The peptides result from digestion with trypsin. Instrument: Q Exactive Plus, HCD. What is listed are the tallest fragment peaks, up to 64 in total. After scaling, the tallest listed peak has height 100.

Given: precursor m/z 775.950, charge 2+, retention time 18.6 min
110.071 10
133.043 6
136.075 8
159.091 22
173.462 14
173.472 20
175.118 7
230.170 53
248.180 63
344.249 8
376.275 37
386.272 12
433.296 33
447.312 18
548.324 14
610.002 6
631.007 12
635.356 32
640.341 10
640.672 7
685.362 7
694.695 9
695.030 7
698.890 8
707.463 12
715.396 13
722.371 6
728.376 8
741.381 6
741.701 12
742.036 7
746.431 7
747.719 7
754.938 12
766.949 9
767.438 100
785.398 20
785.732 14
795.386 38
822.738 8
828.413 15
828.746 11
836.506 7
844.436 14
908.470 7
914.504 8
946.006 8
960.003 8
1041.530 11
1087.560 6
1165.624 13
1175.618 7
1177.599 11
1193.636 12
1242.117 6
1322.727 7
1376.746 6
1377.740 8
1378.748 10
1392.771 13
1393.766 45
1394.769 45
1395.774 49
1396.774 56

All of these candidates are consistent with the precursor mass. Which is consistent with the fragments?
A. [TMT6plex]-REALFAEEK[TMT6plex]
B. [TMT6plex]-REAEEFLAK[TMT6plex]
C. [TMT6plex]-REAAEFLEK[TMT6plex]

B

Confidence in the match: secure
Ion assignments:
mz,ion
767.438,precursor-NH3++
230.170,cleaved tag
376.275,y_1+
447.312,y_2+
844.436,b_5+
715.396,b_4+
1165.624,y_8+
707.463,y_4+
386.272,b_1+
766.949,precursor-H2O++
836.506,y_5+
1175.618,b_8+
1087.560,b_7-NH3+